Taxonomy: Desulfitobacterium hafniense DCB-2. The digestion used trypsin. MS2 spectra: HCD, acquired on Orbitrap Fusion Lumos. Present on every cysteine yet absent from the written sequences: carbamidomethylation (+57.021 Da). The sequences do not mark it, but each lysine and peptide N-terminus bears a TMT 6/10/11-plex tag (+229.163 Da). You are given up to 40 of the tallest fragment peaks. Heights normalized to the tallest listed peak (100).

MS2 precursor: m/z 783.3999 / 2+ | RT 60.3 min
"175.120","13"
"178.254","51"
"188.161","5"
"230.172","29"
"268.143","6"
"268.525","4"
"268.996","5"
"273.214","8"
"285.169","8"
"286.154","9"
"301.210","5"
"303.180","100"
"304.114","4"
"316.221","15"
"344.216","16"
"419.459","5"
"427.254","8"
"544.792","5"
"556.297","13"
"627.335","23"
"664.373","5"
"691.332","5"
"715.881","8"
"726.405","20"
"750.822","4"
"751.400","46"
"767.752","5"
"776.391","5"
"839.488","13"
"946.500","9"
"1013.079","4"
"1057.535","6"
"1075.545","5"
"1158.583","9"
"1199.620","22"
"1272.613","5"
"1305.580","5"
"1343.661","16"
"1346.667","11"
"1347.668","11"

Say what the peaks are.
175.120: y_1; 230.172: cleaved tag; 285.169: y_2-H2O; 286.154: y_2-NH3; 303.180: y_2; 316.221: a_1; 344.216: b_1; 427.254: b_2-CH4SO; 556.297: b_3-CH4SO; 627.335: b_4-CH4SO; 691.332: b_4; 726.405: b_5-CH4SO; 751.400: precursor-CH4SO²⁺; 776.391: y_7; 839.488: b_6-CH4SO; 946.500: y_9; 1057.535: y_10-H2O; 1075.545: y_10; 1158.583: y_11-CH4SO; 1199.620: b_10-CH4SO

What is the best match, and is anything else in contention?
NM[Oxidation]EAVLSSADQR (very strong, 99%)